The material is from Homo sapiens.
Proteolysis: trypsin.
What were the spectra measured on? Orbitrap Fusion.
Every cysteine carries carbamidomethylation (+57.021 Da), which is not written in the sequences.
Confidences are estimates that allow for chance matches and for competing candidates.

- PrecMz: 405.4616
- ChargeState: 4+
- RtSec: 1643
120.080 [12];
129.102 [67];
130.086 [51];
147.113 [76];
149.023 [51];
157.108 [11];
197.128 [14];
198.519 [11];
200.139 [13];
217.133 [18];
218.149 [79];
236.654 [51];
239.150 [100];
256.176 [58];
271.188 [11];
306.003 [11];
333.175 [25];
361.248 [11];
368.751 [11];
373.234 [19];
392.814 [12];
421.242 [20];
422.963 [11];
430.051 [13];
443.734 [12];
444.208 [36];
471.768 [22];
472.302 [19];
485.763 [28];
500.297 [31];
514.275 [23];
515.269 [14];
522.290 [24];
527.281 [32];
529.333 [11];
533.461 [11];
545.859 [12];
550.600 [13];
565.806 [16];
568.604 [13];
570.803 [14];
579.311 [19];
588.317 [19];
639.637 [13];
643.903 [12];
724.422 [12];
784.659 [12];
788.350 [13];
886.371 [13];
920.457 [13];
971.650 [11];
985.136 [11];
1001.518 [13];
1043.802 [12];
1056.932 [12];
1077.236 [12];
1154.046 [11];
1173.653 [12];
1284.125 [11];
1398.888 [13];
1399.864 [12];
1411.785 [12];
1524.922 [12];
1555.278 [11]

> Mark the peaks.
y1 +K (147.113) | y2 +A (218.149) | y3 +D (333.175) | b2 +VR (256.176) | b4 +PF (500.297) | b7^2+ +NAR (421.242) | b8^2+ +E (485.763) | y1-18 (129.102) | y1-17 (130.086) | y2-18 (200.139) | y4-17 (444.208) | b2-17 (239.150) | b2-17^2+ (120.080) | b9-18^2+ (527.281) | b10-18^2+ (570.803) | a4 (472.302) | RPFN internal (515.269)

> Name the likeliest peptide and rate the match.
VRPFNARETSQDAK
Conf.: very strong, 99%

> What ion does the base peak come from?
The peak at m/z 239.150 is b2-17: the first 2 residues (VR), charge 1+ after loss of ammonia.